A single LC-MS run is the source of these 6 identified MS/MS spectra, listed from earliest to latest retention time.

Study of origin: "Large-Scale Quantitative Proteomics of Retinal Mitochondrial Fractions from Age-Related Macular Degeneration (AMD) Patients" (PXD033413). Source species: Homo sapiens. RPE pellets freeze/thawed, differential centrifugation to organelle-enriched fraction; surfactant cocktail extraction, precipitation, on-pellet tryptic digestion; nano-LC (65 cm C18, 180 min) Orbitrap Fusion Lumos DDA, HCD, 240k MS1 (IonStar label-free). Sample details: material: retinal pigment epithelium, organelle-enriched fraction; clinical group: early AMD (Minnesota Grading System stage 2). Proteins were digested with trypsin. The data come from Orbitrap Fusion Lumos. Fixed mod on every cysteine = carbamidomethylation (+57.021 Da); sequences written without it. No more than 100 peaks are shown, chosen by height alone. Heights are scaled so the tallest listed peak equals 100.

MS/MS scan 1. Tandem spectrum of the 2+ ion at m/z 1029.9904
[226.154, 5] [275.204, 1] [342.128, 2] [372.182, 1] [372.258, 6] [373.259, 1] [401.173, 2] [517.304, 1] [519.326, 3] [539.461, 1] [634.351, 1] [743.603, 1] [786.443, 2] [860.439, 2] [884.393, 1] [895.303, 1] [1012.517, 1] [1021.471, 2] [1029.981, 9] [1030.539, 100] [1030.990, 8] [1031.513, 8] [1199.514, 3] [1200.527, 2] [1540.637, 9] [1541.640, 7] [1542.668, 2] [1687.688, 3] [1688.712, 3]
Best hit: REDGGYTFTATPEDFPKK
Match probability: 0.90
Intensity explained: 30%
Source protein: Transducin beta-like protein 2 (TBL2, Q9Y4P3)
Location: 169-186
Stretches of unproven order: R1-D3, G4-T11, P12-E13
Peak identities: 1029.981 prec^2, 1540.637 b14, 1541.640 b14 13C, 372.258 y3, 226.154 int(PK), 1199.514 b11, 519.326 y4, 1687.688 b15, 401.173 b3, 860.439 y7, 342.128 int(PED), 1021.471 prec-NH3^2, 1200.527 b11 13C, 373.259 y3 13C, 275.204 y2, 634.351 y5

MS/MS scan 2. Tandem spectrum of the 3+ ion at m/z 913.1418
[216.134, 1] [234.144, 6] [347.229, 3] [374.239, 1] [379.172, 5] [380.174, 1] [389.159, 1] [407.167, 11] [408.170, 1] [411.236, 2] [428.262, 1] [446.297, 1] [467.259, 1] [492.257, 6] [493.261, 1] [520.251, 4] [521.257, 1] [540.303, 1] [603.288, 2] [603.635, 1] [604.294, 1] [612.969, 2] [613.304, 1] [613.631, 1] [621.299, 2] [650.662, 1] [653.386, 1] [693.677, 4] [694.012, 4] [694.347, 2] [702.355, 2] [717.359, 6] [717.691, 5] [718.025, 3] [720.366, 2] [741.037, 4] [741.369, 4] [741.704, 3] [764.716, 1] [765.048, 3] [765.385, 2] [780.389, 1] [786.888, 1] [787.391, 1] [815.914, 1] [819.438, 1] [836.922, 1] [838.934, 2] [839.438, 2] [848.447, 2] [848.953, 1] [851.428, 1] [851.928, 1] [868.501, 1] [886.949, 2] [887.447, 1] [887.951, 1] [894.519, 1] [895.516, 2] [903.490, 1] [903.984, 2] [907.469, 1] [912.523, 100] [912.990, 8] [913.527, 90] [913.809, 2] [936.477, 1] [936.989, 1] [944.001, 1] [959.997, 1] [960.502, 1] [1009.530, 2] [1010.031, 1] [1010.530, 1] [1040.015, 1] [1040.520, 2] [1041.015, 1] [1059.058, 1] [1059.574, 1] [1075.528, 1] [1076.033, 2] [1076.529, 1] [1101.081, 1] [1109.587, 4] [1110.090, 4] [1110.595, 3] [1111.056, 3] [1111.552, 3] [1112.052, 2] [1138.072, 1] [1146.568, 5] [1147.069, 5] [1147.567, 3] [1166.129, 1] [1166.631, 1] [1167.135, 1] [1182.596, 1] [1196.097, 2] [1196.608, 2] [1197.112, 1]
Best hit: (pyro)-QGTHITVVSHSRPVGHCLEAAAVLSK
Match probability: 0.99
Intensity explained: 28%
Source protein: Pyruvate dehydrogenase E1 component subunit beta, mitochondrial (PDHB, P11177)
Location: 233-258
Stretches of unproven order: Q1-H4, S9-H16, C17-E19, S25-K26
Peak identities: 407.167 b4, 234.144 y2, 492.257 a5, 1146.568 b22^2, 1147.069 b22^2 13C, 379.172 a4, 520.251 b5, 1109.587 y21^2, 1110.090 y21^2 13C, 1111.552 b21^2 13C, 347.229 y3, 1147.567 b22^2 13C2, 1111.056 b21^2, 1110.595 y21^2 13C2, 1196.608 b23^2 13C, 603.288 b6-H2O, 1040.520 b19^2 13C, 1076.033 b20^2 13C, 1112.052 b21^2 13C2, 621.299 b6, 702.355 b7-H2O, 1196.097 b23^2, 839.438 b16^2 13C, 720.366 b7, 838.934 b16^2, 1009.530 y19^2, 1075.528 b20^2, 1010.031 y19^2 13C, 819.438 b8, 1040.015 b19^2, 1166.631 y22^2 13C, 216.134 y2-H2O, 408.170 b4 13C, 521.257 b5 13C, 604.294 b6-H2O 13C, 1059.058 y20^2, 1076.529 b20^2 13C2, 493.261 a5 13C, 446.297 y4, 1197.112 b23^2 13C2, 1167.135 y22^2 13C2, 380.174 a4 13C, 960.502 y18^2 13C, 1041.015 b19^2 13C2, 959.997 y18^2, 1166.129 y22^2, 1101.081 y21-NH3^2, 907.469 prec-NH3^3, 389.159 b4-H2O, 1010.530 y19^2 13C2

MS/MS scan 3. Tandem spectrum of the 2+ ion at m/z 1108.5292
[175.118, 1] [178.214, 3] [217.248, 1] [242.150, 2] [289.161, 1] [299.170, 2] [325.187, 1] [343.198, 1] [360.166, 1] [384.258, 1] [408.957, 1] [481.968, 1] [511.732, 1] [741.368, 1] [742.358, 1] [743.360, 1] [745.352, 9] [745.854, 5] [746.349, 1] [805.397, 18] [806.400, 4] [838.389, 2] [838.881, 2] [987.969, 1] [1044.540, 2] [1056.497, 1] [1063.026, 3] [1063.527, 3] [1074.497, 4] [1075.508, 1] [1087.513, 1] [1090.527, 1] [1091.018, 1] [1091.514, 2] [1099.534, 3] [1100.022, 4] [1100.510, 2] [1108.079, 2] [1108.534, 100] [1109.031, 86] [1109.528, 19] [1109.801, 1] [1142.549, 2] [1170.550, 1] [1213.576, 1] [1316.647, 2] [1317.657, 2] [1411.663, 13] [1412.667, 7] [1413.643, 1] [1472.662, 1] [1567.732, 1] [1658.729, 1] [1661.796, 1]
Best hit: LQGLEADCVRGPDGVCLSGGR
Match probability: 0.90
Intensity explained: 89%
Source protein: Pre-B-cell leukemia transcription factor-interacting protein 1 (PBXIP1, Q96AQ6)
Location: 338-358
Stretches of unproven order: L1-Q2, L4-E5, A6-D7, C8-R10, G11-D13, G14-V15, C16-S18
Peak identities: 1108.534 prec^2, 1109.031 prec^2 13C, 1109.528 prec^2 13C2, 805.397 y8, 1411.663 b13, 745.352 y14^2, 1412.667 b13 13C, 745.854 y14^2 13C, 806.400 y8 13C, 1100.022 prec-NH3^2, 1074.497 y11, 1099.534 prec-H2O^2, 838.389 y16^2, 242.150 b2, 1142.549 b10, 299.170 b3, 1213.576 y12-NH3, 1075.508 y11 13C, 987.969 y19^2, 1658.729 y16-NH3, 1056.497 y11-H2O, 1472.662 y14-NH3, 1567.732 b15, 175.118 y1, 289.161 y3, 746.349 y14^2 13C2

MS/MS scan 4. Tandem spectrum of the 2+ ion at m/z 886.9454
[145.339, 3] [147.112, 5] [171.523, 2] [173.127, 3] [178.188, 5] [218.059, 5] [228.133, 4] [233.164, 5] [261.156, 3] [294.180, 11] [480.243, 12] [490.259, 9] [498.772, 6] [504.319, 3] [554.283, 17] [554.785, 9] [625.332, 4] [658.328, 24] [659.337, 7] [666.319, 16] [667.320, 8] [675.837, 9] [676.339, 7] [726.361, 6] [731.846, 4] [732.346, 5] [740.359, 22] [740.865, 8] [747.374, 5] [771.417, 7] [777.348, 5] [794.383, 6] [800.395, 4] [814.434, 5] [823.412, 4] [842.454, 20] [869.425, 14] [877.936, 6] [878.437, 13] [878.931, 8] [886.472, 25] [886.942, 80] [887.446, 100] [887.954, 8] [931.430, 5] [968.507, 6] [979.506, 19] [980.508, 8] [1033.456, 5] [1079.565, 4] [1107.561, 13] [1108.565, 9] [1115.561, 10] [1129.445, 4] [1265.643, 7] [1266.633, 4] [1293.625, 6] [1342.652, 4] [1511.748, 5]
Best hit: RCILDLAHQWGEFK
Match probability: 0.99
Intensity explained: 80%
Source protein: Branched-chain-amino-acid aminotransferase, cytosolic (BCAT1, P54687)
Location: 292-305
Stretches of unproven order: R1-D5
Peak identities: 887.446 prec^2 13C, 886.942 prec^2, 658.328 b5, 740.359 b12^2, 842.454 b7, 979.506 b8, 554.283 b9^2, 666.319 y5, 878.437 prec-NH3^2, 1107.561 b9, 480.243 y4, 294.180 y2, 1115.561 y9, 1108.565 b9 13C, 554.785 b9^2 13C, 675.837 b11^2, 490.259 b8^2, 878.931 prec-NH3^2 13C, 887.954 prec^2 13C2, 667.320 y5 13C, 740.865 b12^2 13C, 980.508 b8 13C, 1265.643 a10, 771.417 b6, 676.339 b11^2 13C, 659.337 b5 13C, 877.936 prec-H2O^2, 1293.625 b10, 794.383 y6, 147.112 y1, 931.430 y7, 777.348 y6-NH3, 732.346 b12-NH3^2 13C, 800.395 y13-NH3^2, 1079.565 a9, 731.846 b12-NH3^2

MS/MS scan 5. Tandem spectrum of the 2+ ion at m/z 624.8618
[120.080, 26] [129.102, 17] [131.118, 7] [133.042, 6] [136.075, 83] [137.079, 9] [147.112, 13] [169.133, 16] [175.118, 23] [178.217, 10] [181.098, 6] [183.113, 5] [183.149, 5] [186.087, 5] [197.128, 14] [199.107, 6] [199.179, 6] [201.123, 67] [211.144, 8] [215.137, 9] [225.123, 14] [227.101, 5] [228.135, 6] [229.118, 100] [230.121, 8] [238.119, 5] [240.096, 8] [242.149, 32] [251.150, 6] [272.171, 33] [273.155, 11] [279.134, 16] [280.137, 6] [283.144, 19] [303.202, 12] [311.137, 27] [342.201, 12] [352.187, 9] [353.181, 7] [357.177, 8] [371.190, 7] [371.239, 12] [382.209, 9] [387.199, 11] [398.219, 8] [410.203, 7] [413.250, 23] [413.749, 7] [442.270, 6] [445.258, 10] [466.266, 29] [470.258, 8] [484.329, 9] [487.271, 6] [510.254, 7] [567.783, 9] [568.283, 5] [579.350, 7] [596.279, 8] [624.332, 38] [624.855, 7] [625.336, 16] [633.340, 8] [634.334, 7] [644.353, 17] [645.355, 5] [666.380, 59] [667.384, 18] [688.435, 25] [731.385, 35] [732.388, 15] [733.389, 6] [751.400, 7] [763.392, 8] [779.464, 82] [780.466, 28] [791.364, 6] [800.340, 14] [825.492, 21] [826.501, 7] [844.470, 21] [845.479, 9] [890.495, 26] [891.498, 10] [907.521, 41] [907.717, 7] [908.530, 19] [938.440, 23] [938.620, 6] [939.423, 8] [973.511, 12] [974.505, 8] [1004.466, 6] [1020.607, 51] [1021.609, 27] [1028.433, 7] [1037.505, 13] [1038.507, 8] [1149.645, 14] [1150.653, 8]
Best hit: VELQISIYGVK
Match probability: 0.99
Intensity explained: 49%
Source protein: PTB domain-containing engulfment adapter protein 1 (GULP1, Q9UBP9)
Location: 70-80
Stretches of unproven order: G9-V10
Peak identities: 229.118 b2, 136.075 Y immonium, 779.464 y7, 201.123 a2, 666.380 y6, 1020.607 y9, 907.521 y8, 242.149 int(LQ), 466.266 y4, 780.466 y7 13C, 1021.609 y9 13C, 890.495 y8-NH3, 908.530 y8 13C, 667.384 y6 13C, 129.102 y1-H2O, 1149.645 y10, 147.112 y1, 342.201 b3, 303.202 y3, 445.258 y8-H2O^2, 891.498 y8-NH3 13C, 137.079 Y immonium 13C, 230.121 b2 13C, 1150.653 y10 13C, 470.258 b4, 371.190 int(ELQ), 353.181 int(ELQ-H2O), 579.350 y5

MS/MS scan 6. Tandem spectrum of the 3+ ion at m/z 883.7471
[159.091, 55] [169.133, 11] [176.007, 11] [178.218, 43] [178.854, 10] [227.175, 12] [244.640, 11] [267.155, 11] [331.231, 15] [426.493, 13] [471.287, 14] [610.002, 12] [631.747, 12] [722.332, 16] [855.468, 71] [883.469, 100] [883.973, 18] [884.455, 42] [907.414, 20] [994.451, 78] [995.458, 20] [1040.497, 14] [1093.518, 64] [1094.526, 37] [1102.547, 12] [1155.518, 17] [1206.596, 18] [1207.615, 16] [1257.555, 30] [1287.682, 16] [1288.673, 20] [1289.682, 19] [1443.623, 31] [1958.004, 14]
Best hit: KGGFSFSTLDCGWIVSDCTAEALK
Match probability: 0.90
Intensity explained: 44%
Source protein: Lanosterol synthase (LSS, P48449)
Location: 439-462
Stretches of unproven order: K1-D10, C11-G12, D17-E21, A22-K24
Peak identities: 994.451 y9, 1093.518 y10, 159.091 W immonium, 1094.526 y10 13C, 1443.623 b13, 1257.555 b12, 995.458 y9 13C, 907.414 y8, 1206.596 y11, 722.332 b13^2, 331.231 y3, 1040.497 b10